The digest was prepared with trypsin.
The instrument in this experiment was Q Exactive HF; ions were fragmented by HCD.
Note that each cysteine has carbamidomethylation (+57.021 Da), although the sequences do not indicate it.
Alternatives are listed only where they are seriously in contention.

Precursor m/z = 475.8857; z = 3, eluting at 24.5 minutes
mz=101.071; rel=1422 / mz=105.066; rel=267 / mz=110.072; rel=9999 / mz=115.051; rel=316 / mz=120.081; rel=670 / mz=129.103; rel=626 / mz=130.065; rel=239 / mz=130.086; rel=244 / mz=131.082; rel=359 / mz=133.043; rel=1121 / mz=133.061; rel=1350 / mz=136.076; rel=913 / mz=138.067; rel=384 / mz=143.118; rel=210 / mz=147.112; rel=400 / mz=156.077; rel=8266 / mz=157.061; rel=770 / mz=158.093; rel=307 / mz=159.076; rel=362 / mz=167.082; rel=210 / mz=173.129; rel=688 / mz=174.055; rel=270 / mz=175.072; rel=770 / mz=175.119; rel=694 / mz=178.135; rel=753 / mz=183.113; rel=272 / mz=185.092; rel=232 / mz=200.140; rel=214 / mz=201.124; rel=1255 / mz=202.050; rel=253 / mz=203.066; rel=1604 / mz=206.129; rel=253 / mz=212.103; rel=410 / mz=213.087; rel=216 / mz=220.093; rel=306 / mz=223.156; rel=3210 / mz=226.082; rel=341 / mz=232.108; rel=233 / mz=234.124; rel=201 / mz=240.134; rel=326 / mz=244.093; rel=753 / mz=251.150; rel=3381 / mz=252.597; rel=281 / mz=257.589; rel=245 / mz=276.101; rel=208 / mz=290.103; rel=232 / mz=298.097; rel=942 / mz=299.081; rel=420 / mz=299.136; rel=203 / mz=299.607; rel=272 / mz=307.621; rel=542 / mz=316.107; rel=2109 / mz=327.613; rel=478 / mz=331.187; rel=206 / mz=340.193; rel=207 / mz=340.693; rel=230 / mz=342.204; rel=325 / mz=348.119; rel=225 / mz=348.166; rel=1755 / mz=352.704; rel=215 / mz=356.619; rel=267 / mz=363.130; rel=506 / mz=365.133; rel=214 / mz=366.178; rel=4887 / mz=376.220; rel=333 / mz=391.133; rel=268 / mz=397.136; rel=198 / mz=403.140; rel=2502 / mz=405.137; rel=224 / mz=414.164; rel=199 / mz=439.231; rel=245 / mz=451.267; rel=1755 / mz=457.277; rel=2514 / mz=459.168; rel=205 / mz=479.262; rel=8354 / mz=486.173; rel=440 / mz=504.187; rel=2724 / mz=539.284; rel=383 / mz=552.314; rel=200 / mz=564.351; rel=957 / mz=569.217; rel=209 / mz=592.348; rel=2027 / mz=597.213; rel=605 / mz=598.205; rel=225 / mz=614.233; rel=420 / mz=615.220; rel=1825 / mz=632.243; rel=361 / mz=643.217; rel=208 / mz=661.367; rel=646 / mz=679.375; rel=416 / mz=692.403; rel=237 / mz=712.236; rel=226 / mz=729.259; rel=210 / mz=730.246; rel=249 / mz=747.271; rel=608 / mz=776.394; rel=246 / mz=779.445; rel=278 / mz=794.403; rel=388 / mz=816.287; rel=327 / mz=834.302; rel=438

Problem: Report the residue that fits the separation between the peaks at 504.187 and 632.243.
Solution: They sit 128.056 apart, and that matches glutamine (Q) (residue mass 128.059).

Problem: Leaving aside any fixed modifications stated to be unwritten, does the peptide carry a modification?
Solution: No modifications to list.

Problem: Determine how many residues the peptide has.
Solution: It has 12 residues.

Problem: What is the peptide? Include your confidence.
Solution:
* HIDLLSDQTSCH | near certain

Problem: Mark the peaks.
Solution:
101.071 imm. Q
110.072 imm. H
133.043 imm. C(cam)
138.067 y1-H2O
156.077 y1
173.129 internal LS-CO
175.072 internal SD-CO
183.113 internal LS-H2O
201.124 internal LS
203.066 internal SD
223.156 a2
240.134 b4²⁺
244.093 internal DQ
251.150 b2
252.597 y4²⁺
298.097 y2-H2O
307.621 y5-H2O²⁺
316.107 y2
331.187 b6-H2O²⁺
340.193 b6²⁺
342.204 internal IDL
348.166 b3-H2O
365.133 y6-H2O²⁺
366.178 b3
403.140 y3
451.267 a4
479.262 b4
486.173 y4-H2O
504.187 y4
564.351 a5
592.348 b5
614.233 y5-H2O
615.220 y5-NH3
632.243 y5
661.367 b6-H2O
679.375 b6
729.259 y6-H2O
730.246 y6-NH3
747.271 y6
776.394 b7-H2O
794.403 b7
816.287 y7-H2O
834.302 y7

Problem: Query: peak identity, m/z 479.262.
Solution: At m/z 479.262: b4, corresponding to the first 4 residues (HIDL), charge 1+.